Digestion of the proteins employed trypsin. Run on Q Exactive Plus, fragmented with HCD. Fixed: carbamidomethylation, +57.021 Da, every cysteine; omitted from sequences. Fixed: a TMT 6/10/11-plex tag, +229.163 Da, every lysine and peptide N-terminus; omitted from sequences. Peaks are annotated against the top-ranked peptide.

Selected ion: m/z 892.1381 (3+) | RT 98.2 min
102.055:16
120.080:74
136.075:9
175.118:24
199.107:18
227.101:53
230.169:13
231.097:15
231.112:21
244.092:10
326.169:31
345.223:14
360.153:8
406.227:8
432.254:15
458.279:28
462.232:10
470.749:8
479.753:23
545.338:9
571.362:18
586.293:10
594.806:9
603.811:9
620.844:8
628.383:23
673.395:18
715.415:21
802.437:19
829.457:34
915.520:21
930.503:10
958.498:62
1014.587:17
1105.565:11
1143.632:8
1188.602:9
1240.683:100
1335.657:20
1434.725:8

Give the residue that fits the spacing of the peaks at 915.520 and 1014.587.
Gap 99.067: valine (V), residue mass 99.068.

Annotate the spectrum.
mz,ion
175.118,y1
345.223,y3
432.254,y4
545.338,y5
673.395,y6
802.437,y7
915.520,y8
1014.587,y9
1143.632,y10
1240.683,y11
620.844,y11++
458.279,b2
571.362,b3
628.383,b4
715.415,b5
829.457,b6
958.498,b7
1105.565,b8
1335.657,b10
1434.725,b11
1188.602,b9-H2O
930.503,a7
199.107,internal PE-CO
227.101,internal PE
231.097,internal TE
244.092,internal NE
326.169,internal EVP
102.055,E immonium
120.080,F immonium
230.169,intact tag

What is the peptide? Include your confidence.
LDLGSNEFTEVPEVLEQLSGLR
Conf.: 99%